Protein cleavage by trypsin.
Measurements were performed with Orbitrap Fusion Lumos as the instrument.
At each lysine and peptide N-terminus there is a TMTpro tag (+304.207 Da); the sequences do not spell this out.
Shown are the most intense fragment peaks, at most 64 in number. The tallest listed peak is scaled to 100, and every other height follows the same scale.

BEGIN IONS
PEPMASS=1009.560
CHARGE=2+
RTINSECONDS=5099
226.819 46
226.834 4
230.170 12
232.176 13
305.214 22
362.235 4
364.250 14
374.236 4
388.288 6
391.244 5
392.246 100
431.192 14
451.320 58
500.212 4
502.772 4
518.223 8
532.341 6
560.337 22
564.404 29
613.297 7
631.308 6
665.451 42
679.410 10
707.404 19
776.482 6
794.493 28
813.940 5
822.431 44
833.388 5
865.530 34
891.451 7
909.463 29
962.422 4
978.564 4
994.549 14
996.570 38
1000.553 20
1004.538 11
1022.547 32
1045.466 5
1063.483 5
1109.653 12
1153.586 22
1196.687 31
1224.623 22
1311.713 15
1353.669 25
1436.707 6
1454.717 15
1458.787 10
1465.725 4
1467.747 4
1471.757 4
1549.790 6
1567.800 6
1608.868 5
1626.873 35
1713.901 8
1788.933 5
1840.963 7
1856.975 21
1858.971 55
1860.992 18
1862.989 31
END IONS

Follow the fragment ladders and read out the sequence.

With a charge of 2+, the precursor at m/z 1009.560 amounts to 2017.105 Da as a neutral molecule.

y-ion series, C-terminus onward, starting at 19.018 (water plus a proton):
y1 451.320: +432.302 = K(+304.21)
y2 564.404: +113.084 = L/I
y3 665.451: +101.047 = T
y4 794.493: +129.042 = E
y5 865.530: +71.037 = A
y6 996.570: +131.040 = M
y7 1109.653: +113.083 = L/I
y8 1196.687: +87.034 = S
y9 1311.713: +115.026 = D
y10 1458.787: +147.074 = F
y12 1626.873: +168.086 = a gap, perhaps A + P
Gap between the last y ion and the whole peptide (MH+): 391.24 = S with the terminal +304.21

Beginning at a proton (1.007), read the b ions from the N-terminus:
b1 392.246: +391.239 = S with the terminal +304.21
b3 560.337: +168.091 = a gap, perhaps A + P
b4 707.404: +147.067 = F
b5 822.431: +115.027 = D
b6 909.463: +87.032 = S
b7 1022.547: +113.084 = L/I
b8 1153.586: +131.039 = M
b9 1224.623: +71.037 = A
b10 1353.669: +129.046 = E
b11 1454.717: +101.048 = T
b12 1567.800: +113.083 = L/I
From: last b ion; to: whole peptide (MH+ - H2O); difference: 432.30 = K(+304.21)

Reading, N- to C-terminus: S[168.091]FDSLMAETLK (unresolved stretches are given as masses). Any L could be I.

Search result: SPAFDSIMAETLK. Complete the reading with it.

The gap of 168.091 is PA, calculated 168.090.
Whole peptide: calculated 2017.105 Da, measured 2017.105.

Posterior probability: 0.99
Identified fragments: {"b(1)": 392.246, "y(1)": 451.320, "b(5)": 822.431, "y(3)": 665.451, "y(6)": 996.570, "y(12)": 1626.873, "y(5)": 865.530, "b(7)": 1022.547, "y(8)": 1196.687, "b(6)": 909.463, "y(2)": 564.404, "y(4)": 794.493, "b(10)": 1353.669, "b(8)": 1153.586, "b(3)": 560.337, "b(9)": 1224.623, "whole tag": 305.214, "p-H2O²⁺": 1000.553, "b(4)": 707.404, "b(11)": 1454.717, "y(9)": 1311.713, "a(1)": 364.250, "PAFD internal": 431.192, "a(7)": 994.549, "y(7)": 1109.653, "b(7)-H2O": 1004.538, "y(10)": 1458.787, "a(4)": 679.410, "PAFDS internal": 518.223, "b(6)-H2O": 891.451, "a(3)": 532.341, "b(11)-H2O": 1436.707, "b(12)": 1567.800, "b(12)-H2O": 1549.790, "PAFDSI internal": 631.308, "y(4)-H2O": 776.482, "y(12)²⁺": 813.940, "y(12)-H2O": 1608.868, "y(6)-H2O": 978.564}